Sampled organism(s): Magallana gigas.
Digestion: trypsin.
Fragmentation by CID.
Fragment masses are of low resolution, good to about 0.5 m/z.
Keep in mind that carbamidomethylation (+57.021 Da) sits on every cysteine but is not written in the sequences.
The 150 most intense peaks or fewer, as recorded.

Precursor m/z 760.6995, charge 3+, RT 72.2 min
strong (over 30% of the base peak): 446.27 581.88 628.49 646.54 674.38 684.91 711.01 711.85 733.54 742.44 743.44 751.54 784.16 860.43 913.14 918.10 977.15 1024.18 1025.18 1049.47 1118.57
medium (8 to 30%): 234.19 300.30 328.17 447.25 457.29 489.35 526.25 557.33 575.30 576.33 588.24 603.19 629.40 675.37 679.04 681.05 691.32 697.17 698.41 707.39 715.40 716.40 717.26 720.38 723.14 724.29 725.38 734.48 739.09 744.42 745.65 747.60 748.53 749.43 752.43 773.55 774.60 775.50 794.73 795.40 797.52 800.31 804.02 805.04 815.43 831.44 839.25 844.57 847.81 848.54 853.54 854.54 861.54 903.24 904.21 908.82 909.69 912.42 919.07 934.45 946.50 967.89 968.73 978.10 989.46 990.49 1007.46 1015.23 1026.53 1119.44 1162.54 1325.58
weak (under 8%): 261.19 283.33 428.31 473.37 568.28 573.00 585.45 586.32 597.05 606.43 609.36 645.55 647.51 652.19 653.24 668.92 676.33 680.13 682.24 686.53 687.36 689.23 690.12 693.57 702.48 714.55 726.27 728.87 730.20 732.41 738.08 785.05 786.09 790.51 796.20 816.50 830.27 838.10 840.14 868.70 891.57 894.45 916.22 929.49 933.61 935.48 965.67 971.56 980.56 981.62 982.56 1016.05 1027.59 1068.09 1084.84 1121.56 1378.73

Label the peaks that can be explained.
234.19 -> y2, 328.17 -> b3, 428.31 -> y4-18, 446.27 -> y4, 447.25 -> y4 isotope, 568.28 -> b5-18, 575.30 -> y5, 581.88 -> b10^2, 586.32 -> b5, 628.49 -> y11^2, 646.54 -> b11^2, 674.38 -> y6, 675.37 -> y6 isotope, 684.91 -> y12^2, 711.01 -> b12^2, 733.54 -> y13^2, 773.55 -> y7, 784.16 -> y14^2, 804.02 -> b14^2, 815.43 -> b7, 816.50 -> b7 isotope, 844.57 -> b15-18^2, 853.54 -> b15^2, 860.43 -> y8, 861.54 -> y8 isotope, 894.45 -> b8-18, 912.42 -> b8, 918.10 -> b16^2, 971.56 -> y9-18, 977.15 -> y17^2, 989.46 -> y9, 990.49 -> y9 isotope, 1024.18 -> b18^2, 1026.53 -> y18^2, 1118.57 -> y10, 1119.44 -> y10 isotope, 1162.54 -> b10

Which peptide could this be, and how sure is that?
[Acetyl]-ADVEEKTPLHEESVVEPDSK (99%)

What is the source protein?
Glycosyl hydrolase family 13 catalytic domain-containing protein (A0A8W8I5U2), residues 2 to 21.

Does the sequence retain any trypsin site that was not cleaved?
1: after K6.

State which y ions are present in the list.
y2, y4, y5, y6, y7, y8, y9, y10, y11, y12, y13, y14, y17 and y18.